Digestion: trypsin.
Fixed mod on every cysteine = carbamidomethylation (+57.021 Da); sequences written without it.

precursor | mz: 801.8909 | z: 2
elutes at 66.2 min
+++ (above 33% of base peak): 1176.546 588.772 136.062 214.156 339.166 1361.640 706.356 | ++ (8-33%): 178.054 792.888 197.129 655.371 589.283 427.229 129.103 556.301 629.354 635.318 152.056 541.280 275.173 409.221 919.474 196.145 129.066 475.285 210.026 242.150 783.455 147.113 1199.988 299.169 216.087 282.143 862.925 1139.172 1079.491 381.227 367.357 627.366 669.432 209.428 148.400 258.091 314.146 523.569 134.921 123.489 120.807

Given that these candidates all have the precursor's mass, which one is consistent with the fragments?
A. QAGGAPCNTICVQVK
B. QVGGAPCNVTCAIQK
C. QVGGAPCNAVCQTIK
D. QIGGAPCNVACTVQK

Pick D, QIGGAPCNVACTVQK. Ion types: b and y; matched: 2 for A, 2 for B, 1 for C and 13 for D.

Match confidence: 99%
Peak identities: {"int. GA": 129.066, "y1-H2O": 129.103, "y1": 147.113, "a2": 214.156, "b2": 242.150, "int. PC": 258.091, "y2": 275.173, "b3-NH3": 282.143, "b3": 299.169, "b4-NH3": 339.166, "b5-H2O": 409.221, "b5": 427.229, "y4": 475.285, "y10 2+": 588.772, "y5": 635.318, "y6": 706.356, "precursor-H2O 2+": 792.888, "y8": 919.474, "y9": 1079.491, "y10": 1176.546, "y13": 1361.640}